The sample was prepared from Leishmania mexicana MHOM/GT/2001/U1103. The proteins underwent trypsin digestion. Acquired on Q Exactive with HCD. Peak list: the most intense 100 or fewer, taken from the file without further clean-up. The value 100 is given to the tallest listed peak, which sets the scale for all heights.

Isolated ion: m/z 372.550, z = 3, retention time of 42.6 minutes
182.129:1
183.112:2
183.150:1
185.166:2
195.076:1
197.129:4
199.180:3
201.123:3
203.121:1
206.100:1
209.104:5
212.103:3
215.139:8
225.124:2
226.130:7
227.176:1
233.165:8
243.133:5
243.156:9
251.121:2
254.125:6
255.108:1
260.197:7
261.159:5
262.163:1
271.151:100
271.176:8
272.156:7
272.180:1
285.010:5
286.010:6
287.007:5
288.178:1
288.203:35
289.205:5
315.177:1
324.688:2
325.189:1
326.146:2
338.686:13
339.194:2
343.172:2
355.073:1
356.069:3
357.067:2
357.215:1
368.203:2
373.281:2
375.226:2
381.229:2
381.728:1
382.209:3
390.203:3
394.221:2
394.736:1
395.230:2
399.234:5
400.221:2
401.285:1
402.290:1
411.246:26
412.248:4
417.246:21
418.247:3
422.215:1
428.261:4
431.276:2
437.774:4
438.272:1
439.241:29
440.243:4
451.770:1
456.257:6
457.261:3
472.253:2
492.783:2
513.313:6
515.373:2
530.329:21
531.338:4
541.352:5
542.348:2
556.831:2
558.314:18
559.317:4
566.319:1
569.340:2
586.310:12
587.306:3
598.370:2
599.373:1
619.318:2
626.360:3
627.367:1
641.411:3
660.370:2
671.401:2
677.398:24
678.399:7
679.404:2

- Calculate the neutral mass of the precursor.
  With 1.00728 as the proton mass, (m/z − 1.00728) × 3 = 1114.628 Da.

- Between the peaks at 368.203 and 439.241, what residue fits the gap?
  The residue matching the gap of 71.038 is alanine (A), residue mass 71.037.

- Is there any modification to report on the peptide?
  Negative.

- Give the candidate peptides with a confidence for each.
  RNPAFLELR 99%

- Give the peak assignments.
  212.10 [int(NP)]; 215.14 [int(LE-CO)]; 225.12 [int(LE-H2O)]; 233.17 [int(FL-CO)]; 243.13 [int(LE)]; 243.16 [a2]; 254.13 [b2-NH3]; 261.16 [int(FL)]; 262.16 [int(FL) M+1]; 271.15 [b2]; 271.18 [y2-NH3]; 272.16 [b2 M+1]; 272.18 [y2-NH3 M+1]; 288.20 [y2]; 289.21 [y2 M+1]; 368.20 [b3]; 390.20 [int(FLE)]; 399.23 [y3-H2O]; 400.22 [y3-NH3]; 411.25 [a4]; 412.25 [a4 M+1]; 417.25 [y3]; 418.25 [y3 M+1]; 422.22 [b4-NH3]; 439.24 [b4]; 440.24 [b4 M+1]; 530.33 [y4]; 558.31 [a5]; 559.32 [a5 M+1]; 586.31 [b5]; 660.37 [y5-NH3]; 677.40 [y5]; 678.40 [y5 M+1]; 679.40 [y5 M+2]

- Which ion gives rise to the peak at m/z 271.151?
  mz=271.151; ion=b2; description=the first 2 residues (RN), charge 1+